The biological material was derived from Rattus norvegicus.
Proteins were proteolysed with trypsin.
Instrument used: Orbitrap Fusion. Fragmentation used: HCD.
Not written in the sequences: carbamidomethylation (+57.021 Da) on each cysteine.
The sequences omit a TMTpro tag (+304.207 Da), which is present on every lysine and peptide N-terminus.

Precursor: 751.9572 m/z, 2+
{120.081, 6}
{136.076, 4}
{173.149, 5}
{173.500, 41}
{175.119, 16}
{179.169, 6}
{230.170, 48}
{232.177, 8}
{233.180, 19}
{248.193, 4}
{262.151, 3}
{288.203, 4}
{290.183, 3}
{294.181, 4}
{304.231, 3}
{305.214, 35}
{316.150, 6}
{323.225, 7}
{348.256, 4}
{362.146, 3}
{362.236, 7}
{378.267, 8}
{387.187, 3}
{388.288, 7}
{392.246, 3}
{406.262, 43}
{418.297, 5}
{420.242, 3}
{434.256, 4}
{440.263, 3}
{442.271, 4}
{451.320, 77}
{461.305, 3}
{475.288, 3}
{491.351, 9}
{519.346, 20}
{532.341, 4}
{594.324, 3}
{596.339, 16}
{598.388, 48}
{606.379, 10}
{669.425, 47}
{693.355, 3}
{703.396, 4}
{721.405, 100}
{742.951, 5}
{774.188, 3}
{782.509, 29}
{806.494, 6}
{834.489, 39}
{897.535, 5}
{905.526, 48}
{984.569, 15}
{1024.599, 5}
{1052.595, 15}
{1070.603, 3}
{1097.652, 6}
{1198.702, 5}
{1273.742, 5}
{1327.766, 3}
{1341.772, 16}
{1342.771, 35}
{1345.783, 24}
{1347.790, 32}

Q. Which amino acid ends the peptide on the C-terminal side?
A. It is lysine (K).

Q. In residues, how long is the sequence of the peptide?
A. Number of residues: 8.

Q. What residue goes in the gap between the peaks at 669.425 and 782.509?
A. The interval measures 113.084 and matches leucine or isoleucine (L/I), residue mass 113.084.

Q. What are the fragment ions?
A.
ion	m/z
y1	451.320
y2	598.388
y3	669.425
y4	782.509
y5	897.535
y6	984.569
y7	1097.652
b1	406.262
b2	519.346
b3	606.379
b4	721.405
b5	834.489
b6	905.526
b7	1052.595
y5-H2O²⁺	440.263
b4-H2O	703.396
a1	378.267
a2	491.351
a5	806.494
a7	1024.599
prec-H2O²⁺	742.951
LSD internal	316.150
SDIA internal	387.187
imm. F	120.081
whole tag	305.214

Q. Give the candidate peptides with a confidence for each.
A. TLSDIAFK (confidence 0.99)

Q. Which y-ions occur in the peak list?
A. y1, y2, y3, y4, y5, y6 and y7.

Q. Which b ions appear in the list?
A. b1, b2, b3, b4, b5, b6 and b7.

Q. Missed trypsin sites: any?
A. It has none.

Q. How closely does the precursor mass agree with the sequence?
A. Error -0.2 ppm vs. calculated m/z 751.9573.